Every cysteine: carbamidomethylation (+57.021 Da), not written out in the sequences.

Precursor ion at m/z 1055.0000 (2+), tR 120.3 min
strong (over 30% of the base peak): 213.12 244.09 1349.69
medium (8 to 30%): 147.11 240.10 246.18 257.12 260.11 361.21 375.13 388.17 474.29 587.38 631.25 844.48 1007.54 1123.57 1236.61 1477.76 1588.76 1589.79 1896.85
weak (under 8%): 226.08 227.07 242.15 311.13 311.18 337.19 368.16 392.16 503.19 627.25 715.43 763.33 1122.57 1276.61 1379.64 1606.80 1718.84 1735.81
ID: DQMQQQLNDYEQLLDVK as its M+1 isotope
Conf.: 85%
Other contenders: something else, 15%
Calculated monoisotopic mass: 2106.9892 Da
Explained intensity: 68%
Observed mass: 2107.985 Da (M+1 peak)
Order not shown by the fragments: D1-Q2
Identified fragments: y1 147.11; y2 246.18; y3 361.21; y4 474.29; y5 587.38; y6 715.43; y7 844.48; y8 1007.54; y9 1122.57; y10 1236.61; y11 1349.69; y12 1477.76; b2 244.09; b3 375.13; b4 503.19; b5 631.25; b2-H2O 226.08; b2-NH3 227.07; int QL 242.15; int QQ 257.12; int QM 260.11; int QMQ 388.17; y9 isotope 1123.57

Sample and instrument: Sample source (organism): Homo sapiens. The sample: material: erythroid cells differentiated from umbilical cord blood; fraction: SCX fraction 4; method: label-free, Q Exactive. Proteins were subjected to digestion with trypsin. The method of fragmentation was HCD.